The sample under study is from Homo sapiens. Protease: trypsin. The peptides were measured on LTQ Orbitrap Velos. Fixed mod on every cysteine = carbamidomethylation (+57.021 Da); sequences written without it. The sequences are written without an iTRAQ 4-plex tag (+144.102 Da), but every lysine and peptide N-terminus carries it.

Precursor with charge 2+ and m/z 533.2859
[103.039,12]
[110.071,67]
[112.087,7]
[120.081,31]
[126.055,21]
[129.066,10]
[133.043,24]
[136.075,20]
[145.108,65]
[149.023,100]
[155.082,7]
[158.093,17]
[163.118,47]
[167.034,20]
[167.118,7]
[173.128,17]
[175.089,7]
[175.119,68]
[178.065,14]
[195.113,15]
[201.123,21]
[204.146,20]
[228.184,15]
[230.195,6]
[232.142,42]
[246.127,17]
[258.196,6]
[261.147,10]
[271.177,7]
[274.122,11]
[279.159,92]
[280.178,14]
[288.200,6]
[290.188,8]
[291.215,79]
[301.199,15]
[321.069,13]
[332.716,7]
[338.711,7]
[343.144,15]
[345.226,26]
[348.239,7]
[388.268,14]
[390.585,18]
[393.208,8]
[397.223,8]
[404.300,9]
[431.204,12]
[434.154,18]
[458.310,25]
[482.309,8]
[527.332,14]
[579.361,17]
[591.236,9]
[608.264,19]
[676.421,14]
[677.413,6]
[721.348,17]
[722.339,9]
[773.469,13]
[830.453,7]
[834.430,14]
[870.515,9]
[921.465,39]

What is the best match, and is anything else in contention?
SILCCLR [very high, 99%]

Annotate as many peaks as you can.
immonium R-17 112.087 | immonium C(cam) 133.043 | intact tag 145.108 | y(1)-17 158.093 | y(1) 175.119 | a(1) 204.146 | b(1) 232.142 | y(2)-17 271.177 | y(2) 288.200 | b(2) 345.226 | y(3)-17 431.204 | LCC internal 434.154 | b(3) 458.310 | y(4)-17 591.236 | y(4) 608.264 | y(5) 721.348 | y(5) isotope 722.339 | y(6) 834.430

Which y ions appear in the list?
y1, y2, y4, y5 and y6.

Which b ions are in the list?
b1, b2 and b3.